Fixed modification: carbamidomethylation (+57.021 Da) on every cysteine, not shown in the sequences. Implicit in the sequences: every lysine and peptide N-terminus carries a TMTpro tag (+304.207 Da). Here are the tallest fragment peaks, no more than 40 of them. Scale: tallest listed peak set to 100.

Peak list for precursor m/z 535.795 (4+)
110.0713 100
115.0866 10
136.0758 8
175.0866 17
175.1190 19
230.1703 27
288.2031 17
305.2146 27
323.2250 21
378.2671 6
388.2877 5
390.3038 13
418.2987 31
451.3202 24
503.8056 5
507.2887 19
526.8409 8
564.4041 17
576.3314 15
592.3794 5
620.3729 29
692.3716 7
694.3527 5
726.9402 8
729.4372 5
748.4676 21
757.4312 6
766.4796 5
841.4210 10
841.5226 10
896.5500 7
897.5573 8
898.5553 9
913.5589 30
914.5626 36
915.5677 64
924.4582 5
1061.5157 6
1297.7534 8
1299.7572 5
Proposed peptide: SIELEHFEERDK
Posterior probability: 60%
Measured neutral mass: 2139.151 Da
Annotated peaks: immonium H at 110.0713, tag ion at 305.2146, y1 at 451.3202, b6(2+) at 507.2887, b4-H2O at 729.4372

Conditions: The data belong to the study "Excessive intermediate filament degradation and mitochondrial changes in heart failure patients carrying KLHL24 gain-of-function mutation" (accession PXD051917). The biological material was derived from Homo sapiens. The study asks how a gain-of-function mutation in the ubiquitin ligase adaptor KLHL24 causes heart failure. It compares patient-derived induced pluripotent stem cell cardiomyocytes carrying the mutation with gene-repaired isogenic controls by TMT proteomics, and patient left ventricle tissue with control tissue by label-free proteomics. The proteins were cleaved with trypsin. Instrument: Orbitrap Exploris 480, HCD.